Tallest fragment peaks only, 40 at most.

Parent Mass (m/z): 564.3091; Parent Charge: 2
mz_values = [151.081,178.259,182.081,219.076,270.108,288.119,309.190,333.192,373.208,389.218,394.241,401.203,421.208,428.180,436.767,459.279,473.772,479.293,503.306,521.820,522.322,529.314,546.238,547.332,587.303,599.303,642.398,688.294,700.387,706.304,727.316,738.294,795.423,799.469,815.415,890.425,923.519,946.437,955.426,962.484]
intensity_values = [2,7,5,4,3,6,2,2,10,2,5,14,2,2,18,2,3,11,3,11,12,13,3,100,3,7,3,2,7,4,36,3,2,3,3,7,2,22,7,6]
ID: DELQIPVKW
Posterior probability: 0.90
Alternatives: none close
Calculated mass: 1126.6023 Da
Bond coverage: 4 of 8
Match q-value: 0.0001
From protein: Adenylosuccinate synthetase isozyme 2 (ADSS2, P30520)
Location: 434-442
Neutral mass: 1126.604 Da
Order not fixed by the main ion series: D1-Q4, P6-V7
Peak labels: y4 = 529.31 | b5 = 599.30 | y5 = 642.40 | b8 = 923.52 | y2 = 333.19 | b7 = 795.42

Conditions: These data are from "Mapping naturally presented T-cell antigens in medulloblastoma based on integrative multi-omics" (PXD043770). Sampled organism(s): Homo sapiens. Sample details: material: brain tumor tissue; clinical group: medulloblastoma; extract: HLA class I immunoprecipitation (W6/32). The samples were not digested with a protease. Acquisition: CID on Orbitrap Fusion Lumos.